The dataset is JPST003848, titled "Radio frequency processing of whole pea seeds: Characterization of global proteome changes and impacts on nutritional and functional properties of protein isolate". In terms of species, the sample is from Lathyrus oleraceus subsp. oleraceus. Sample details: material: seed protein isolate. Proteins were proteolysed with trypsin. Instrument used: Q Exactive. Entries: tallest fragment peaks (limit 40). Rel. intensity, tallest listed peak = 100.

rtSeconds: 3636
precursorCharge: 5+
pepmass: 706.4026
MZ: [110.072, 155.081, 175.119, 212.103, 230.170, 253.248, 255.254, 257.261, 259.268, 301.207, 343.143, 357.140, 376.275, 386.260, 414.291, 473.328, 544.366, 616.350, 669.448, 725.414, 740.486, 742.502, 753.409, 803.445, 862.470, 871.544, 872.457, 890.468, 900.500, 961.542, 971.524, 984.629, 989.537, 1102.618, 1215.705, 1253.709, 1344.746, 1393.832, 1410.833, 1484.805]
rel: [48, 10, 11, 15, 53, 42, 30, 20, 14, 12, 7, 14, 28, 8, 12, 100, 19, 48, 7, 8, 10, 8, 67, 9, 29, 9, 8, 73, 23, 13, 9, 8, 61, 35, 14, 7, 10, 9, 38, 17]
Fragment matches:
376.28 y1+ +K(tmt)
473.33 y2+ +P
544.37 y3+ +A
803.45 y6+ +GSD
900.50 y7+ +P
301.21 b1+ +(tmt)-A
414.29 b2+ +L
616.35 b4+ +SD
753.41 b5+ +H
890.47 b6+ +H
989.54 b7+ +V
1102.62 b8+ +I
1215.71 b9+ +L
1344.75 b10+ +E
872.46 b6-H2O+
971.52 b7-H2O+
1484.81 b12-H2O+
725.41 a5+
862.47 a6+
961.54 a7+
155.08 internal-PG
212.10 internal-PN
343.14 internal-PNM
357.14 internal-PGSD
110.07 Imm-H
230.17 tag ion
Best hit: (tmt)-ALSDHHVILEGTLLK(tmt)PNMVTPGSDAPK(tmt)
Match confidence: firm, 99%
Alternatives: none in contention
Mods: a TMT 6/10/11-plex tag on the N-terminus, a TMT 6/10/11-plex tag on K15 and a TMT 6/10/11-plex tag on K27
Error: -0.7 ppm
Explained intensity: 77%
Backbone bonds with an ion: 14 of 26